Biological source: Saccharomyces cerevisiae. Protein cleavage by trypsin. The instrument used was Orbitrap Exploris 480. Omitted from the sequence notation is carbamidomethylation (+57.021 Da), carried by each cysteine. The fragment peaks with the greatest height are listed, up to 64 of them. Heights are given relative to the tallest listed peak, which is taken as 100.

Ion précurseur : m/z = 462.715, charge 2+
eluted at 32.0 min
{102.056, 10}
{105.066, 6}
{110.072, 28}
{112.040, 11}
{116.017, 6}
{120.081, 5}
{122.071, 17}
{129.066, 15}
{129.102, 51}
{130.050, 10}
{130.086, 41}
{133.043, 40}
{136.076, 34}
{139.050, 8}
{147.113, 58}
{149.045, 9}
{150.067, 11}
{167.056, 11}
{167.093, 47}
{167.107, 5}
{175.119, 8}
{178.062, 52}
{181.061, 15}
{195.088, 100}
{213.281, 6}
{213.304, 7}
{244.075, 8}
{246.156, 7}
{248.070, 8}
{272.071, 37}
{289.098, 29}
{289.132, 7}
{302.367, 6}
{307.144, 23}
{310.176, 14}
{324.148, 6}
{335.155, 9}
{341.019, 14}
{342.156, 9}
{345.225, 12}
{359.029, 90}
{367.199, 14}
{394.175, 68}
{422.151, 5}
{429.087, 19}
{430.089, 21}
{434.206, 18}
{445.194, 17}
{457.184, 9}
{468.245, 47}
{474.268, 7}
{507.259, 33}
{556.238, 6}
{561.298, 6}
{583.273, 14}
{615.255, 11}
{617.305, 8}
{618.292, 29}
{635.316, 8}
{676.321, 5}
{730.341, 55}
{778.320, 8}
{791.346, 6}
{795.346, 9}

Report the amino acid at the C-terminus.
Lysine [K].

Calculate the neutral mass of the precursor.
923.415 Da, which is the difference m/z − 1.00728 multiplied by 2.

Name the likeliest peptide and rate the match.
GHFDTGYK
Assignment confidence: 0.99

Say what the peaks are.
b2 at 195.088, y1 at 147.113, y6 at 730.341, y1-H2O at 129.102, y4 at 468.245, a2 at 167.093, y1-NH3 at 130.086, Y immonium at 136.076, H immonium at 110.072, y7 2+ at 434.206, y3 at 367.199, y5 at 583.273, y2 at 310.176, b6 at 615.255, b3 at 342.156, b4 at 457.184, b7 at 778.320, b3-H2O at 324.148, F immonium at 120.081

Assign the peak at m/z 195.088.
m/z 195.088, ion b2, the first 2 residues (GH), charge 1+.

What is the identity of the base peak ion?
The signal at m/z 195.088 is annotated b2: the first 2 residues (GH), charge 1+.